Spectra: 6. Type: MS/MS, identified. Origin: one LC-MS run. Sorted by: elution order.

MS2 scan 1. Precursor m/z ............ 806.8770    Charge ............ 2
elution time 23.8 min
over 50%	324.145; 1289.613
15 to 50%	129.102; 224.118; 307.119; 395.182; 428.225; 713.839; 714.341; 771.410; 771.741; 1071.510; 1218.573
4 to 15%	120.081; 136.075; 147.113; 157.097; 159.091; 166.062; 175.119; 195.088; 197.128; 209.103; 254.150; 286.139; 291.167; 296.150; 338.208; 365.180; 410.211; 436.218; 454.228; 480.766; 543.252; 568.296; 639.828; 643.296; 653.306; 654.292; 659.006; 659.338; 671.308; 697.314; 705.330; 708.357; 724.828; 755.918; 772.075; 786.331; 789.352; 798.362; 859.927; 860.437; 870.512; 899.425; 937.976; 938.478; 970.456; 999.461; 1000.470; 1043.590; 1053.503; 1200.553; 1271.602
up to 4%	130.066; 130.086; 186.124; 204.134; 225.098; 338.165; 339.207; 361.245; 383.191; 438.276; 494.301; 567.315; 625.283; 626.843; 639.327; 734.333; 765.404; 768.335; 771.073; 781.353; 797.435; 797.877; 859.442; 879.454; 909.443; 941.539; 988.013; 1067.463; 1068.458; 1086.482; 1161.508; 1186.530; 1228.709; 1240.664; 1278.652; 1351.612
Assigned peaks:
147.11	y1 +K
204.13	y2 +G
291.17	y3 +S
428.23	y4 +H
543.25	y5 +D
671.31	y6 +Q
786.33	y7 +D
899.43	y8 +L
970.46	y9 +A
1071.51	y10 +T
1218.57	y11 +F
1289.61	y12 +A
713.84	y13^2 +H
324.15	b2 +WH
395.18	b3 +A
643.30	b5 +FT
714.34	b6 +A
129.10	y1-18
130.09	y1-17
186.12	y2-18
410.21	y4-18
653.31	y6-18
768.34	y7-18
1053.50	y10-18
1200.55	y11-18
1271.60	y12-18
705.33	y13-17^2
625.28	b5-18
296.15	a2
797.88	parent-18^2
798.36	parent-17^2
209.10	HA internal
225.10	HS internal
120.08	imm. F
159.09	imm. W
Potential peptides:
- WHAFTALDQDHSGK | 99%
Neutral mass: 1611.739 Da; Residues the ladder does not order: none

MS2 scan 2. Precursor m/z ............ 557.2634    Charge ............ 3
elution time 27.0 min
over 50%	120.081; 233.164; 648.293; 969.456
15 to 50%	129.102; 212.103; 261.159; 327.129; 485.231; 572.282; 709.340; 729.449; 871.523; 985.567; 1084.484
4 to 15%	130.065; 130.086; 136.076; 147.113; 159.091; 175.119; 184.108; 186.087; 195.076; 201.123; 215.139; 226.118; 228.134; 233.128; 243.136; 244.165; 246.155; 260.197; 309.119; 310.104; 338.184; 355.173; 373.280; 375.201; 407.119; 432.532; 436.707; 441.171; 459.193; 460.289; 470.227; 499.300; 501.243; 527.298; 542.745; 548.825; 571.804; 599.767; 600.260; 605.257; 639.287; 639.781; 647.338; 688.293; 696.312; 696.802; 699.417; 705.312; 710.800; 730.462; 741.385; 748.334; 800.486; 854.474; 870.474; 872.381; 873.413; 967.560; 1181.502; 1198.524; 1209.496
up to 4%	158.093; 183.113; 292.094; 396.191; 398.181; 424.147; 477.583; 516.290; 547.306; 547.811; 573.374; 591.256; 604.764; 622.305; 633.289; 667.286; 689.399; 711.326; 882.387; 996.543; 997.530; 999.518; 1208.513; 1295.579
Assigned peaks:
175.12	y1 +R
338.18	y2 +Y
501.24	y3 +Y
572.28	y4 +A
709.34	y5 +H
355.17	y5^2
436.71	y6^2 +Y
969.46	y7 +P
485.23	y7^2
1084.48	y8 +D
542.75	y8^2
1198.52	y9 +N
599.77	y9^2
1295.58	y10 +P
648.29	y10^2
432.53	y10^3
705.31	y11^2 +N
261.16	b2 +FL
375.20	b3 +N
748.33	b12^2
158.09	y1-17
1181.50	y9-17
591.26	y9-17^2
639.29	y10-18^2
639.78	y10-17^2
696.31	y11-18^2
696.80	y11-17^2
233.16	a2
184.11	NP-28 internal
212.10	NP internal
228.13	LN internal
327.13	PND internal
398.18	PYH internal
441.17	NPND internal
120.08	imm. F
136.08	imm. Y
Potential peptides:
- FLNPNDPYHAYYR | 99%
Neutral mass: 1668.768 Da; Residues the ladder does not order: F1-L2

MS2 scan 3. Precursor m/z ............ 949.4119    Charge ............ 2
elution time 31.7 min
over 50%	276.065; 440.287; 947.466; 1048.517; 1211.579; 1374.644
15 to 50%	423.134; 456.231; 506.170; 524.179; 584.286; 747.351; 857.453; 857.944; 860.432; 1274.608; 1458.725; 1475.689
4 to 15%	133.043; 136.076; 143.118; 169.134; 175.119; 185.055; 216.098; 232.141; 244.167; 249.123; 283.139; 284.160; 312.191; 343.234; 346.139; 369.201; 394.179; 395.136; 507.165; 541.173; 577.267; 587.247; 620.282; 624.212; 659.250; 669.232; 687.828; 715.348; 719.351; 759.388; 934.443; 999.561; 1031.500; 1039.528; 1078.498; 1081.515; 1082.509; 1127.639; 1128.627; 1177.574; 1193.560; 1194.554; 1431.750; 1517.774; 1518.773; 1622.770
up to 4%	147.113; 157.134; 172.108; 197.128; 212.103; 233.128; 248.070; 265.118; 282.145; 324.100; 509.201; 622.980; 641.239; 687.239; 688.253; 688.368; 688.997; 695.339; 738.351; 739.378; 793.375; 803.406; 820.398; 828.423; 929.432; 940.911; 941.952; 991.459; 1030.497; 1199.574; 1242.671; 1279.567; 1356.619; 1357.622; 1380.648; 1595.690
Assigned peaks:
175.12	y1 +R
232.14	y2 +G
369.20	y3 +H
456.23	y4 +S
584.29	y5 +Q
747.35	y6 +Y
860.43	y7 +L
947.47	y8 +S
1048.52	y9 +T
1211.58	y10 +Y
1374.64	y11 +Y
687.83	y11^2
1475.69	y12 +T
738.35	y12^2
1622.77	y13 +F
276.07	b2 +C(+57.02)D
423.13	b3 +F
524.18	b4 +T
687.24	b5 +Y
1030.50	y9-18
1031.50	y9-17
1193.56	y10-18
1194.55	y10-17
1356.62	y11-18
1357.62	y11-17
506.17	b4-18
669.23	b5-18
133.04	a1
248.07	a2
395.14	a3
659.25	a5
940.91	parent-17^2
216.10	QS internal
249.12	FT internal
265.12	TY internal
136.08	imm. Y
Potential peptides:
- C(+57.02)DFTYYTSLYQSHGR | 99%
Neutral mass: 1896.809 Da; Residues the ladder does not order: C1-D2

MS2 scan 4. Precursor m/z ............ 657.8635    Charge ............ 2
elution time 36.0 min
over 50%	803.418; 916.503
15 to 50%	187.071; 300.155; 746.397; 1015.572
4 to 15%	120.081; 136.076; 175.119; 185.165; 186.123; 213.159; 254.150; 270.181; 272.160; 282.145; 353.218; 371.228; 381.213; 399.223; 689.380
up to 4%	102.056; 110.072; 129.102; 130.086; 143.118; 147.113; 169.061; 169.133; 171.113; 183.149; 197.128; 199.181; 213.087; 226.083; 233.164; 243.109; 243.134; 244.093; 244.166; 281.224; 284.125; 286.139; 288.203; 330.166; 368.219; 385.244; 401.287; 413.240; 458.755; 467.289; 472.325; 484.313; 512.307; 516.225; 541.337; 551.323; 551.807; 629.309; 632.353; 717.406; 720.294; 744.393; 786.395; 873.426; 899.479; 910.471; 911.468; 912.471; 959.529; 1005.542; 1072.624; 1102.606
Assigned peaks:
175.12	y1 +R
288.20	y2 +L
401.29	y3 +L
472.33	y4 +A
632.35	y5 +C(+57.02)
689.38	y6 +G
746.40	y7 +G
803.42	y8 +G
916.50	y9 +L
458.76	y9^2
1015.57	y10 +V
187.07	b2 +EG
300.16	b3 +I
399.22	b4 +V
512.31	b5 +L
786.40	y8-17
899.48	y9-17
169.06	b2-18
282.15	b3-18
381.21	b4-18
551.32	b6-18
102.06	a1
272.16	a3
371.23	a4
484.31	a5
143.12	GI-28 internal
171.11	GI internal
185.17	IV-28 internal
213.16	IV internal
270.18	GIV internal
Potential peptides:
- EGIVLGGGC(+57.02)ALLR | 99%
Neutral mass: 1313.712 Da; Residues the ladder does not order: E1-G2

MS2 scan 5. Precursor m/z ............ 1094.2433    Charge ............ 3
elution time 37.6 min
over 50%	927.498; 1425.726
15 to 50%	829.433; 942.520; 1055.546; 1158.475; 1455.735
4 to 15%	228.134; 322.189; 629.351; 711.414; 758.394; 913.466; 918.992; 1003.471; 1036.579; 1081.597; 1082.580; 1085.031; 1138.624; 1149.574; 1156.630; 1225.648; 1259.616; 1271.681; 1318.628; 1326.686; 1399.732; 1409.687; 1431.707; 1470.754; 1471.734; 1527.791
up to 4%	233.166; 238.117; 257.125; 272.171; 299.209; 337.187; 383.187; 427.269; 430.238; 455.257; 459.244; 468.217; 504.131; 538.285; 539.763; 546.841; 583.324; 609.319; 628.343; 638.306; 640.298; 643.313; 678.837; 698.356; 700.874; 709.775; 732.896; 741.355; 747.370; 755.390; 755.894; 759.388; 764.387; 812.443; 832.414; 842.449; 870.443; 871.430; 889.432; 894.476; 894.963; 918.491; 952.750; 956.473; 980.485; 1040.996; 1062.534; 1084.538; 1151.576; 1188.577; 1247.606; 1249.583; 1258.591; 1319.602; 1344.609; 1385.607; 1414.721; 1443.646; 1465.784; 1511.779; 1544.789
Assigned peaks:
322.19	y2 +FR
459.24	y3 +H
629.35	y5 +GL
758.39	y6 +E
829.43	y7 +A
942.52	y8 +L
1156.63	y10 +TI
1271.68	y11 +D
1399.73	y12 +Q
1527.79	y13 +Q
764.39	y13^2
842.45	y15^2 +GV
927.50	y17^2 +IG
1326.69	b24^2
741.36	y6-17
1138.62	y10-18
755.39	y13-18^2
755.89	y13-17^2
918.49	y17-18^2
918.99	y17-17^2
1471.73	b27-17^2
1544.79	b28-18^2
228.13	IGG internal
Potential peptides:
- (+43.01)-VEGGHRAIFFNRIGGVQQDTILAEGLHFR | 90%
Neutral mass: 3279.708 Da; Residues the ladder does not order: V1-R12, I13-G14, G15-V16, T20-I21, G25-L26, F28-R29

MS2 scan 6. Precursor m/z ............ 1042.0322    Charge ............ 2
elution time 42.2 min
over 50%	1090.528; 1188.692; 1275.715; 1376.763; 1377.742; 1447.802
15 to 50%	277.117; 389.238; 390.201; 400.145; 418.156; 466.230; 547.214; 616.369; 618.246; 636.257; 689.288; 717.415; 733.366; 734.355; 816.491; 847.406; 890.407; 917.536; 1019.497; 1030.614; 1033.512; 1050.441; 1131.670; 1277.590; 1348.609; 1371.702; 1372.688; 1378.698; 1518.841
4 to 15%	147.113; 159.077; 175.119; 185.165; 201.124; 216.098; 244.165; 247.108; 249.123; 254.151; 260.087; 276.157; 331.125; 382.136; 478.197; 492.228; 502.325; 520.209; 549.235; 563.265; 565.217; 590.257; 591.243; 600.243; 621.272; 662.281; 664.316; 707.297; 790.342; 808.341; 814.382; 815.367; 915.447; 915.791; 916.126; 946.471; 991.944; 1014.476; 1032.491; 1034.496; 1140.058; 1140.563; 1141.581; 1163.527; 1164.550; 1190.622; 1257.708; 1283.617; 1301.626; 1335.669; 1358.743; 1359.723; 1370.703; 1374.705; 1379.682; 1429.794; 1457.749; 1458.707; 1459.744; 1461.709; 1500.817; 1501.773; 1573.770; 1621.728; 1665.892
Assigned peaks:
147.11	y1 +K
276.16	y2 +E
389.24	y3 +L
502.33	y4 +L
616.37	y5 +N
717.42	y6 +T
816.49	y7 +V
917.54	y8 +T
1030.61	y9 +L
1131.67	y10 +T
1188.69	y11 +G
1275.72	y12 +S
1376.76	y13 +T
1447.80	y14 +A
1518.84	y15 +A
1665.89	y16 +F
159.08	b2 +SA
216.10	b3 +G
418.16	b5 +SD
565.22	b6 +F
636.26	b7 +A
707.30	b8 +A
808.34	b9 +T
1257.71	y12-18
1358.74	y13-18
1359.72	y13-17
1429.79	y14-18
1500.82	y15-18
400.15	b5-18
547.21	b6-18
618.25	b7-18
689.29	b8-18
790.34	b9-18
1033.51	parent-17^2
201.12	TV internal
260.09	GSD internal
331.13	AGSD internal
Potential peptides:
- SAGSDFAATSGTLTVTNLLEK | 98%
Neutral mass: 2082.050 Da; Residues the ladder does not order: S1-A2, S4-D5

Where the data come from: Source organism: Homo sapiens. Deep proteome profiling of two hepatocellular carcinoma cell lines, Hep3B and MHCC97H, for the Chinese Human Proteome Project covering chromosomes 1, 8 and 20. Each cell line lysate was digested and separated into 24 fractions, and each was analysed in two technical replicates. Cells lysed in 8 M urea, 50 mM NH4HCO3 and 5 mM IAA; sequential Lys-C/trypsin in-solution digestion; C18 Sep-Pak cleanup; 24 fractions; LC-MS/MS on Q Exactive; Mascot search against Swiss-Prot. Recorded for this sample: run type: fraction series; strain: Hep3B; material: cells; health: hepatocellular carcinoma; method: Q Exactive, data-dependent LC-MS/MS; fraction: fraction 9. Dissociation method: HCD.